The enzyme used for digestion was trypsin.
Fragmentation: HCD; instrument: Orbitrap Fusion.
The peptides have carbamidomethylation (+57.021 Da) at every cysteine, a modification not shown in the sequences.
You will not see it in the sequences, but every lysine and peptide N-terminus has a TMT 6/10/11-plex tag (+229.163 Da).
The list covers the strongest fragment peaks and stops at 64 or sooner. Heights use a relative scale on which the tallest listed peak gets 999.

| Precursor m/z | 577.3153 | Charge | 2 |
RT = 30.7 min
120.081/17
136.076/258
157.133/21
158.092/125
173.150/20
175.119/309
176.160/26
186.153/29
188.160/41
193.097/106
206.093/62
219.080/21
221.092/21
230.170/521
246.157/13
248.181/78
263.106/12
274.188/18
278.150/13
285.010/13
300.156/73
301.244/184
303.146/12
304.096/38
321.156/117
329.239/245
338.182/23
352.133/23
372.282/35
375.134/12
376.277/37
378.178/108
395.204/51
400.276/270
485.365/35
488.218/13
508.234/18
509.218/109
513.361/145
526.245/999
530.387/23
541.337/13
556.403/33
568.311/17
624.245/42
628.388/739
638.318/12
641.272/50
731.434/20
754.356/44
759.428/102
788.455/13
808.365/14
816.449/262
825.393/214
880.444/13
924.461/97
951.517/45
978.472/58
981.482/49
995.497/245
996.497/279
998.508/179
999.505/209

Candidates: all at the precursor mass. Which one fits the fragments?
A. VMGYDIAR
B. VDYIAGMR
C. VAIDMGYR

Pick C, VAIDMGYR. The counts of b and y ions that match are 4 for A, 3 for B and 13 for C.

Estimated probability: 99%
Fragment ions: y4 = 526.245, b4 = 628.388, tag ion = 230.170, y1 = 175.119, b2 = 400.276, b6 = 816.449, Imm-Y = 136.076, b1 = 329.239, y7 = 825.393, a1 = 301.244, b3 = 513.361, y1-NH3 = 158.092, y2-NH3 = 321.156, y4-NH3 = 509.218, y3-NH3 = 378.178, internal GY-CO = 193.097, b5 = 759.428, internal AID = 300.156, y3 = 395.204, y5 = 641.272, y6 = 754.356, y5-NH3 = 624.245, internal DMG = 304.096, a2 = 372.282, a3 = 485.365, internal MGY = 352.133, y2 = 338.182, internal GY = 221.092, a5 = 731.434, y4-H2O = 508.234, parent-H2O++ = 568.311, y7-NH3 = 808.365, a6 = 788.455